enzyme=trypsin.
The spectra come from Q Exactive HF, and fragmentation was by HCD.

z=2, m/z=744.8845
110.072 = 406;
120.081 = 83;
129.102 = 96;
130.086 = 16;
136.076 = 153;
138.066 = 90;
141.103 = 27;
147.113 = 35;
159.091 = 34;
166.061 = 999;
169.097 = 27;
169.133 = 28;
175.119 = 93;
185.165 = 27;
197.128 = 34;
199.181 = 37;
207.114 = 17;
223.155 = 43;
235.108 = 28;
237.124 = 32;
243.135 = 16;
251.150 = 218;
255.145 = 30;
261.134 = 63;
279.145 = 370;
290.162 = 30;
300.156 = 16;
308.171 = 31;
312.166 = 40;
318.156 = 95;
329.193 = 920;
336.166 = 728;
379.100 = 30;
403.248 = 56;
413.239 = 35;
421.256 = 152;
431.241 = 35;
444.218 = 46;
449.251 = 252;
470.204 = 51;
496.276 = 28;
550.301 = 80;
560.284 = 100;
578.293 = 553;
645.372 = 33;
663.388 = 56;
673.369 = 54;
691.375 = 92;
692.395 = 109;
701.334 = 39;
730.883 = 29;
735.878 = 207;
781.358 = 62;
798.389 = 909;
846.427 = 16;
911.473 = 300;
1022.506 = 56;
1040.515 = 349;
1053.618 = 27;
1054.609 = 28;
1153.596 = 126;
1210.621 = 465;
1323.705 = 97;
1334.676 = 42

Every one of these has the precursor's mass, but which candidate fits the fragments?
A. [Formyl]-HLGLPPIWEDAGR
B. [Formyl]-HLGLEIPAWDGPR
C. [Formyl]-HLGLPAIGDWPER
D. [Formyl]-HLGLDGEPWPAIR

Select B ([Formyl]-HLGLEIPAWDGPR). b and y ions that find a matching peak: 10 for A, 16 for B, 9 for C and 9 for D.

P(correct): 85%
Fragment ions:
m/z 110.072: imm H
m/z 138.066: a1
m/z 141.103: int(PA-CO)
m/z 159.091: imm W
m/z 166.061: b1
m/z 169.097: int(PA)
m/z 175.119: y1
m/z 243.135: int(LE)
m/z 251.150: a2
m/z 255.145: y2-NH3
m/z 261.134: b2-H2O
m/z 279.145: b2
m/z 300.156: int(GLE)
m/z 308.171: a3
m/z 312.166: y3-NH3
m/z 318.156: b3-H2O
m/z 329.193: y3
m/z 336.166: b3
m/z 413.239: int(LGLE)
m/z 421.256: a4
m/z 431.241: b4-H2O
m/z 444.218: y4
m/z 449.251: b4
m/z 470.204: int(PAWD)
m/z 550.301: a5
m/z 560.284: b5-H2O
m/z 578.293: b5
m/z 673.369: b6-H2O
m/z 691.375: b6
m/z 701.334: y6
m/z 735.878: precursor-H2O 2+
m/z 781.358: y7-NH3
m/z 798.389: y7
m/z 911.473: y8
m/z 1022.506: y9-H2O
m/z 1040.515: y9
m/z 1153.596: y10
m/z 1210.621: y11
m/z 1323.705: y12